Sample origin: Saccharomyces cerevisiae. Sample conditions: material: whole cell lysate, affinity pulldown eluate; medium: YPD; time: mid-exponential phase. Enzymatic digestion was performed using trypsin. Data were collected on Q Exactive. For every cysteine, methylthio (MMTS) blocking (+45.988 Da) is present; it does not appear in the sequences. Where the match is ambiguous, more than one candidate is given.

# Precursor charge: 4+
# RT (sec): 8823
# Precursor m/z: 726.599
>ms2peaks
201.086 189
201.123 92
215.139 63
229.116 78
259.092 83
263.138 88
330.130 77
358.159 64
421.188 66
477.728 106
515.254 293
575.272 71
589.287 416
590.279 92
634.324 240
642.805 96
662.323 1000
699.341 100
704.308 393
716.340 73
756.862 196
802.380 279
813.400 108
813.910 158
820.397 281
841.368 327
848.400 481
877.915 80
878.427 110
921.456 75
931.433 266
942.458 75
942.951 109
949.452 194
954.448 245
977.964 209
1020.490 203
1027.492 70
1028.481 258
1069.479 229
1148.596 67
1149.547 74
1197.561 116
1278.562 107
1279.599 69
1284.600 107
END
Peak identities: 589.287 = y4 | 704.308 = y5 +D | 841.368 = y6 +H | 421.188 = y6^2+ | 954.448 = y7 +I | 477.728 = y7^2+ | 1069.479 = y8 +D | 1197.561 = y9 +K | 1284.600 = y10 +S | 642.805 = y10^2+ | 699.341 = y11^2+ +L | 756.862 = y12^2+ +D | 813.400 = y13^2+ +I | 877.915 = y14^2+ +E | 942.458 = y15^2+ +E | 977.964 = y16^2+ +A | 1028.481 = y17^2+ +T | 515.254 = b5 | 662.323 = b6 +F | 848.400 = b7 +W | 949.452 = b8 +T | 1020.490 = b9 +A | 575.272 = b10^2+ +E | 1278.562 = b11 +E | 590.279 = y9-H2O^2+ | 931.433 = b8-H2O | 634.324 = a6 | 921.456 = a8 | 201.086 = AE internal | 201.123 = LS internal | 229.116 = ID internal | 259.092 = EE internal | 330.130 = AEE internal | 358.159 = EID internal
Top candidate: RAEASFWTAEEIDLSKDIHDWNNR
Assignment confidence: almost certain
Molecular formula: C127H187N37O42; Bond coverage: 16 of 23; Protein match: Ribonucleoside-diphosphate reductase small chain 1 (RNR2, P09938); Residues: 102-125; Species: Saccharomyces cerevisiae; Residues whose order the peaks leave open: R1-S5, W21-R24